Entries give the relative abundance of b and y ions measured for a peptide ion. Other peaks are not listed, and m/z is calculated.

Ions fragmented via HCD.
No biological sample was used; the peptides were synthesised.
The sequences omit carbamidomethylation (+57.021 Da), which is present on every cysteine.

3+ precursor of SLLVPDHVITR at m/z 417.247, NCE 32
  peak(175.119, 20) = y1
  peak(201.123, 41) = b2
  peak(276.167, 6) = y2
  peak(313.193, 53) = y5(2+)
  peak(314.207, 8) = b3
  peak(370.706, 17) = y6(2+)
  peak(389.251, 29) = y3
  peak(419.233, 100) = y7(2+)
  peak(468.767, 12) = y8(2+)
  peak(488.319, 31) = y4
  peak(625.378, 46) = y5
  peak(740.405, 22) = y6
  peak(837.458, 58) = y7

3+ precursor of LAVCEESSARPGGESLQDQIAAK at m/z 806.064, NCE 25
  peak(147.113, 5) = y1
  peak(185.128, 65) = b2
  peak(218.150, 5) = y2
  peak(284.197, 25) = b3
  peak(289.187, 8) = y3
  peak(402.271, 2) = y4
  peak(444.228, 7) = b4
  peak(530.330, 8) = y5
  peak(552.261, 12) = b10(2+)
  peak(573.270, 4) = b5
  peak(645.357, 4) = y6
  peak(657.338, 16) = y13(2+)
  peak(702.313, 6) = b6
  peak(735.389, 11) = y14(2+)
  peak(770.908, 16) = y15(2+)
  peak(773.415, 6) = y7
  peak(814.424, 25) = y16(2+)
  peak(857.940, 52) = y17(2+)
  peak(922.461, 61) = y18(2+)
  peak(973.531, 3) = y9
  peak(986.982, 82) = y19(2+)
  peak(1066.997, 100) = y20(2+)
  peak(1103.515, 7) = b10
  peak(1116.532, 37) = y21(2+)
  peak(1152.050, 10) = y22(2+)
  peak(1313.670, 9) = y13
  peak(1443.653, 2) = b14

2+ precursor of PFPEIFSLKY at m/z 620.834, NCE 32
  peak(182.081, 5) = y1
  peak(245.128, 41) = b2
  peak(310.176, 17) = y2
  peak(423.260, 3) = y3
  peak(471.224, 5) = b4
  peak(498.774, 34) = y8(2+)
  peak(510.292, 11) = y4
  peak(572.308, 8) = y9(2+)
  peak(584.308, 4) = b5
  peak(657.361, 14) = y5
  peak(731.376, 3) = b6
  peak(770.445, 16) = y6
  peak(818.408, 2) = b7
  peak(899.487, 10) = y7
  peak(996.540, 100) = y8
  peak(1143.609, 7) = y9

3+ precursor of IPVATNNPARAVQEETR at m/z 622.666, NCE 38
  peak(175.119, 27) = y1
  peak(211.144, 12) = b2
  peak(276.167, 26) = y2
  peak(405.209, 7) = y3
  peak(534.252, 4) = y4
  peak(578.807, 11) = y10(2+)
  peak(635.829, 4) = y11(2+)
  peak(662.310, 4) = y5
  peak(692.850, 11) = y12(2+)
  peak(743.374, 26) = y13(2+)
  peak(761.379, 4) = y6
  peak(778.892, 100) = y14(2+)
  peak(828.427, 55) = y15(2+)
  peak(832.416, 7) = y7
  peak(876.953, 22) = y16(2+)

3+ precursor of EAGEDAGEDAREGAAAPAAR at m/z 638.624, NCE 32
  peak(175.119, 18) = y1
  peak(201.087, 9) = b2
  peak(258.108, 12) = b3
  peak(414.246, 13) = y4
  peak(485.283, 9) = y5
  peak(520.783, 41) = y11(2+)
  peak(578.297, 16) = y12(2+)
  peak(642.818, 13) = y13(2+)
  peak(671.329, 100) = y14(2+)
  peak(706.847, 74) = y15(2+)
  peak(764.361, 71) = y16(2+)
  peak(828.882, 16) = y17(2+)
  peak(857.393, 64) = y18(2+)
  peak(892.912, 12) = y19(2+)

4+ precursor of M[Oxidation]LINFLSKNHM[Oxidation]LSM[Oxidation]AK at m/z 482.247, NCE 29
  peak(147.113, 24) = y1
  peak(218.150, 4) = y2
  peak(261.127, 9) = b2
  peak(356.672, 8) = y6(2+)
  peak(374.211, 7) = b3
  peak(393.527, 13) = y10(3+)
  peak(431.221, 7) = y11(3+)
  peak(452.217, 16) = y4
  peak(480.244, 4) = y12(3+)
  peak(488.254, 10) = b4
  peak(518.259, 17) = y13(3+)
  peak(539.292, 5) = b9(2+)
  peak(546.270, 8) = y9(2+)
  peak(555.953, 23) = y14(3+)
  peak(565.301, 20) = y5
  peak(589.786, 100) = y10(2+)
  peak(593.648, 4) = y15(3+)
  peak(607.821, 4) = b10(2+)
  peak(635.322, 15) = b5
  peak(646.328, 30) = y11(2+)
  peak(712.337, 4) = y6
  peak(719.863, 17) = y12(2+)
  peak(776.884, 13) = y13(2+)
  peak(849.396, 6) = y7

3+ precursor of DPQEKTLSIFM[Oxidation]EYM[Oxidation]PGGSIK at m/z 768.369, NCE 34
  peak(147.113, 45) = y1
  peak(213.087, 12) = b2
  peak(260.197, 17) = y2
  peak(279.666, 4) = y6(2+)
  peak(341.146, 7) = b3
  peak(347.229, 6) = y3
  peak(404.250, 9) = y4
  peak(461.272, 7) = y5
  peak(470.188, 13) = b4
  peak(506.769, 3) = b9(2+)
  peak(558.325, 100) = y6
  peak(598.283, 9) = b5
  peak(699.331, 8) = b6
  peak(705.360, 21) = y7
  peak(812.415, 5) = b7
  peak(868.423, 20) = y8
  peak(899.447, 15) = b8
  peak(997.466, 15) = y9
  peak(1012.531, 8) = b9
  peak(1144.501, 6) = y10

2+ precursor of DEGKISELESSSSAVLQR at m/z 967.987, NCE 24
  peak(175.119, 8) = y1
  peak(416.262, 41) = y3
  peak(430.193, 17) = b4
  peak(543.277, 45) = b5
  peak(673.399, 9) = y6
  peak(759.352, 33) = b7
  peak(760.431, 10) = y7
  peak(845.952, 51) = y16(2+)
  peak(872.436, 60) = b8
  peak(910.473, 100) = y17(2+)
  peak(934.495, 66) = y9
  peak(1001.479, 20) = b9
  peak(1063.538, 53) = y10
  peak(1176.622, 42) = y11
  peak(1392.697, 62) = y13
  peak(1505.781, 19) = y14